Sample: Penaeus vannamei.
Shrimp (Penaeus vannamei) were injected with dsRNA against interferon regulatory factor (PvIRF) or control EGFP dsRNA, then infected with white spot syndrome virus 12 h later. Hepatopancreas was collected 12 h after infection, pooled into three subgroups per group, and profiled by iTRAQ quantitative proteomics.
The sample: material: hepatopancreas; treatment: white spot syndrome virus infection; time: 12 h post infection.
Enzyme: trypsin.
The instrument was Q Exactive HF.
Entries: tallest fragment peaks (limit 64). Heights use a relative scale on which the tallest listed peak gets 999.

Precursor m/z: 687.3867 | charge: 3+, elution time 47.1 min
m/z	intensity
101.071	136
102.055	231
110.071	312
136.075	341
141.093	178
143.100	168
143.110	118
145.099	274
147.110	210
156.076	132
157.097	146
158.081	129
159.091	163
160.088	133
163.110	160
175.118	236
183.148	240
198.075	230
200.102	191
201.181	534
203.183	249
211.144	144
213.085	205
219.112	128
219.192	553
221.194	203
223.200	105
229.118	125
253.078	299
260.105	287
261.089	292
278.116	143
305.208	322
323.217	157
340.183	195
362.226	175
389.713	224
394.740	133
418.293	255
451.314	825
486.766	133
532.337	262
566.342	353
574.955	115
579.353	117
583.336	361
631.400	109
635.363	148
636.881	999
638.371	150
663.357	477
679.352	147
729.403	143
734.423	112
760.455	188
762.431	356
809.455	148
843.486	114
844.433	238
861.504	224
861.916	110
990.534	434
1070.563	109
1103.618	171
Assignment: (itraq8)-INVETELIDYDK(itraq8) (secure, 99%)
Elemental formula: C78[13C]14H150N20[15N]2O30 | Calculated monoisotopic mass: 2059.1299 Da | Cleavages seen: 11 of 11 | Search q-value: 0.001 | Taxon: Penaeus vannamei | Observed mass: 2059.138 Da | Residues whose order the peaks leave open: none
Fragment matches:
101.071	136	n/a
102.055	231	imm E
110.071	312	n/a
136.075	341	imm Y
141.093	178	n/a
143.100	168	n/a
143.110	118	n/a
145.099	274	n/a
147.110	210	n/a
156.076	132	n/a
157.097	146	n/a
158.081	129	n/a
159.091	163	n/a
160.088	133	n/a
163.110	160	n/a
175.118	236	n/a
183.148	240	n/a
198.075	230	n/a
200.102	191	n/a
201.181	534	n/a
203.183	249	n/a
211.144	144	n/a
213.085	205	n/a
219.112	128	n/a
219.192	553	n/a
221.194	203	n/a
223.200	105	n/a
229.118	125	n/a
253.078	299	n/a
260.105	287	n/a
261.089	292	n/a
278.116	143	n/a
305.208	322	tag ion
323.217	157	n/a
340.183	195	n/a
362.226	175	n/a
389.713	224	n/a
394.740	133	n/a
418.293	255	b1
451.314	825	y1
486.766	133	n/a
532.337	262	b2
566.342	353	y2
574.955	115	n/a
579.353	117	n/a
583.336	361	n/a
631.400	109	b3
635.363	148	n/a
636.881	999	n/a
638.371	150	n/a
663.357	477	n/a
679.352	147	n/a
729.403	143	y3
734.423	112	n/a
760.455	188	b4
762.431	356	n/a
809.455	148	n/a
843.486	114	b5-H2O
844.433	238	y4
861.504	224	b5
861.916	110	n/a
990.534	434	b6
1070.563	109	n/a
1103.618	171	b7